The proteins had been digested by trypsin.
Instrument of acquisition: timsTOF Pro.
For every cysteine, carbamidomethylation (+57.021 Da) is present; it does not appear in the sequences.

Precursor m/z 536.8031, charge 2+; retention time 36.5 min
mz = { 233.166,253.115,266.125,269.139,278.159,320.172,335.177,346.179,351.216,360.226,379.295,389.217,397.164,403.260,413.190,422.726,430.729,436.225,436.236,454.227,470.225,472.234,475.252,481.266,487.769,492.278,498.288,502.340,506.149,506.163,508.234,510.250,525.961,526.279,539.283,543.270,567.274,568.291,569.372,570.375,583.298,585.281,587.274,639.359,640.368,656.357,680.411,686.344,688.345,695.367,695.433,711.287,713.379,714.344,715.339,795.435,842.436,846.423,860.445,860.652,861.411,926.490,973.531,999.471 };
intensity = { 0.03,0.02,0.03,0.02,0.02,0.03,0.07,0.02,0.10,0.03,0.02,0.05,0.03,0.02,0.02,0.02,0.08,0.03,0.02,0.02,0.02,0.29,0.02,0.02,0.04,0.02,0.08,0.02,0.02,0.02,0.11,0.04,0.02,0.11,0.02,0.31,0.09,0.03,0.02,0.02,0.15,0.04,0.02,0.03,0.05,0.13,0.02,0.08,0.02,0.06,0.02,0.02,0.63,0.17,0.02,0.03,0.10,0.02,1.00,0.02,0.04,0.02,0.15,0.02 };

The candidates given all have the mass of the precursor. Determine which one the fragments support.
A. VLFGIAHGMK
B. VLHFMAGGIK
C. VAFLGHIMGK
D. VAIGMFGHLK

Candidate A.

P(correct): 99%
Peak identities:
ion	m/z
int AHG	266.125
y2	278.159
y6-17^2+	320.172
y3	335.177
b3	360.226
b8-18^2+	389.217
int AHGM	397.164
y8^2+	430.729
y4-18	454.227
y4	472.234
y5	543.270
y6	656.357
y7	713.379
y8	860.445
b9	926.490
y9	973.531